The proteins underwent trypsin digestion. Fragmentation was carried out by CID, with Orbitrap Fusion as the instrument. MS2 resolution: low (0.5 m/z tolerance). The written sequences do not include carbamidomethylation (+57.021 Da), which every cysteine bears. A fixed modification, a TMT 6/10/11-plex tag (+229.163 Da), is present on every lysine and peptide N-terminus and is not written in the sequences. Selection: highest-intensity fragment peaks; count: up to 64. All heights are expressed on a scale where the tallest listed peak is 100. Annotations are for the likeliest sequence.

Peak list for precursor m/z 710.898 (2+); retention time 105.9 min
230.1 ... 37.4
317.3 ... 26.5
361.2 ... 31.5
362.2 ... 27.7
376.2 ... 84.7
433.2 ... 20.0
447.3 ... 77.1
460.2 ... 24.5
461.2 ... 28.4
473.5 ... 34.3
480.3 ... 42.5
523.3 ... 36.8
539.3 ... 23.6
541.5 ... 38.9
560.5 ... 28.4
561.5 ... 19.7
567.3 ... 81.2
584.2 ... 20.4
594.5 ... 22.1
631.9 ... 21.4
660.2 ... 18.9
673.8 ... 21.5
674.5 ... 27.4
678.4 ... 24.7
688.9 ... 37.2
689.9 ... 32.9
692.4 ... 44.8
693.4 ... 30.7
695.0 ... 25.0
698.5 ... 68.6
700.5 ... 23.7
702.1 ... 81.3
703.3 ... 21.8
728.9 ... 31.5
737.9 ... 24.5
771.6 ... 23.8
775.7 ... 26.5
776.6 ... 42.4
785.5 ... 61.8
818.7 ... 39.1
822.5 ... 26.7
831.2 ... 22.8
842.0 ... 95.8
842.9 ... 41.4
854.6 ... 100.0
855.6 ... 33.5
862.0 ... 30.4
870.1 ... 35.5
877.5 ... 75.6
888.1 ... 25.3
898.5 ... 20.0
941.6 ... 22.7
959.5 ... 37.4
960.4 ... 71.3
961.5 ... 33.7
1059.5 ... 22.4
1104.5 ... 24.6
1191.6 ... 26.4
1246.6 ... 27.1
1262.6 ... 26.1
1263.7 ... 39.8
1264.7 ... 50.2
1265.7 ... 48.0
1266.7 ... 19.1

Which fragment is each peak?
  376.2 y1
  523.3 y2
  594.5 y3
  854.6 y5
  941.6 y6
  1104.5 y7
  317.3 b1
  480.3 b2
  567.3 b3
  898.5 b6
  539.3 a3
  702.1 p-H2O++
  855.6 y5 isotope

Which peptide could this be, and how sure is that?
SYSPYAFK [0.98]

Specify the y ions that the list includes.
y1, y2, y3, y5, y6 and y7.

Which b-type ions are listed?
b1, b2, b3 and b6.

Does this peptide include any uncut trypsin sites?
No.

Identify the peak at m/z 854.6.
That peak, m/z 854.6, is y5: the last 5 residues (PYAFK), charge 1+.